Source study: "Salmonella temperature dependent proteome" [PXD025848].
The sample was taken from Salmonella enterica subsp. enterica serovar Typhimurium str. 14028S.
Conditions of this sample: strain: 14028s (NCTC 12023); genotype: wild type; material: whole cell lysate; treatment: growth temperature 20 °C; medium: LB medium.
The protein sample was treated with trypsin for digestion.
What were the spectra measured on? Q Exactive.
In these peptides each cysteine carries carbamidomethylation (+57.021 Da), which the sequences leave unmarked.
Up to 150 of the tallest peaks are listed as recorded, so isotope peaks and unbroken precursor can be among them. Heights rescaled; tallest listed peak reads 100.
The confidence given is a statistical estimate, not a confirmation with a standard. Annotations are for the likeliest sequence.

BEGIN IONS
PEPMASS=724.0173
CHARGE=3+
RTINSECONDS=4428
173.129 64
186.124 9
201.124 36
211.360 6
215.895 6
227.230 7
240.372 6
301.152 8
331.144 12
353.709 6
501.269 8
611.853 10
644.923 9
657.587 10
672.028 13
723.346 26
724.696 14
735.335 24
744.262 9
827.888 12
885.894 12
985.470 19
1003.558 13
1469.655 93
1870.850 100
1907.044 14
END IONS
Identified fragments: 1469.655 [y13]; 735.335 [y13^2+]; 827.888 [y15^2+ +GK]; 1870.850 [y17 +TD]; 985.470 [y18^2+ +V]; 201.124 [b2 +SI]; 173.129 [a2]; 186.124 [int. GK]; 301.152 [int. DGK]
Peptide candidates:
#1 SIVTDGKPQTDNDTGMISYK (toss-up)
Measured neutral mass: 2169.030 Da